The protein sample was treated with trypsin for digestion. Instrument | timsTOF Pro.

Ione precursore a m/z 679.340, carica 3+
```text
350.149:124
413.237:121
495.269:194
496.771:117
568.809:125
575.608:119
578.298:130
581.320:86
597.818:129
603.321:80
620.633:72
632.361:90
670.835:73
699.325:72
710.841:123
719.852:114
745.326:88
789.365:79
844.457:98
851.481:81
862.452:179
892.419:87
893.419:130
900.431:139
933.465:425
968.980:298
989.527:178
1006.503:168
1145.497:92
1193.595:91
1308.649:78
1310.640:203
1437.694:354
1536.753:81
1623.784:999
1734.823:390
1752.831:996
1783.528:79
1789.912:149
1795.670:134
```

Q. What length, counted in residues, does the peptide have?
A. 19 residues long.

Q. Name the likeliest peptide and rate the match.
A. VALESVEDGFGATQLSREK (confidence 99%)

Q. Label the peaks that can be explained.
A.
y(5)+	632.361
y(9)+	989.527
y(9)++	495.269
y(10)++	568.809
y(12)+	1308.649
y(13)+	1437.694
y(14)+	1536.753
y(15)+	1623.784
y(16)+	1752.831
y(17)++	933.465
y(18)++	968.980
b(4)+	413.237
b(9)+	900.431
y(7)-NH3+	844.457
y(13)-NH3++	710.841
y(16)-H2O+	1734.823
b(6)-H2O+	581.320

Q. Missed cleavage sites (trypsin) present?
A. Total missed: 1 (after R17).